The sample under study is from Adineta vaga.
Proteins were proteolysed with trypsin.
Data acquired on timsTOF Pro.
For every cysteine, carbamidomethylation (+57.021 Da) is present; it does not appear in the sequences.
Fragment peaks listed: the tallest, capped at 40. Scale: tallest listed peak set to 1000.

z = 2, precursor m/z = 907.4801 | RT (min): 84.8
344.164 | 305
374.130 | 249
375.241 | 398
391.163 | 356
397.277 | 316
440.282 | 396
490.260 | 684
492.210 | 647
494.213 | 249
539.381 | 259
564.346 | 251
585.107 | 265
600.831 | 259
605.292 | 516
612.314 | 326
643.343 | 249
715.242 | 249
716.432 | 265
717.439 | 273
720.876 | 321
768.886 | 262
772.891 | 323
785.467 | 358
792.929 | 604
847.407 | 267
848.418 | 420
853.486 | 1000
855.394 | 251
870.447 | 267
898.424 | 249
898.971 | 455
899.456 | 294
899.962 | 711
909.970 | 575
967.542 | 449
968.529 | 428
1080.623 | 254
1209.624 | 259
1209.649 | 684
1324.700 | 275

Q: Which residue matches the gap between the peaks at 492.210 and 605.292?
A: The spacing comes out at 113.082. That corresponds to leucine or isoleucine (L/I), residue mass 113.084.

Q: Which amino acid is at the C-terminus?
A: It is arginine (R).

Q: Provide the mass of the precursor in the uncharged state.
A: The neutral mass is 1812.946 Da, from (m/z − 1.00728) × 2.

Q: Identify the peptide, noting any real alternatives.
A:
#1 TQFDIELNHLLDLSR | almost certain

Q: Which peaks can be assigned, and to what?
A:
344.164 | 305 [?]
374.130 | 249 [?]
375.241 | 398 [y_3]
391.163 | 356 [QFD internal]
397.277 | 316 [?]
440.282 | 396 [?]
490.260 | 684 [y_4]
492.210 | 647 [b_4]
494.213 | 249 [?]
539.381 | 259 [?]
564.346 | 251 [?]
585.107 | 265 [?]
600.831 | 259 [?]
605.292 | 516 [b_5]
612.314 | 326 [?]
643.343 | 249 [?]
715.242 | 249 [?]
716.432 | 265 [y_6]
717.439 | 273 [?]
720.876 | 321 [?]
768.886 | 262 [?]
772.891 | 323 [?]
785.467 | 358 [?]
792.929 | 604 [y_13 2+]
847.407 | 267 [b_7]
848.418 | 420 [?]
853.486 | 1000 [y_7]
855.394 | 251 [?]
870.447 | 267 [?]
898.424 | 249 [?]
898.971 | 455 [parent-NH3 2+]
899.456 | 294 [?]
899.962 | 711 [?]
909.970 | 575 [?]
967.542 | 449 [y_8]
968.529 | 428 [?]
1080.623 | 254 [y_9]
1209.624 | 259 [?]
1209.649 | 684 [y_10]
1324.700 | 275 [b_11]

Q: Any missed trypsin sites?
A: No site was missed.

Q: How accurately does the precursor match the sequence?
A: Calculated m/z 907.4758 implies an error of +4.8 ppm.

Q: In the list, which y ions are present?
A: y3, y4, y6, y7, y8, y9, y10 and y13.

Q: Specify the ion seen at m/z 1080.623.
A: m/z 1080.623 represents y_9, namely the last 9 residues (LNHLLDLSR), charge 1+.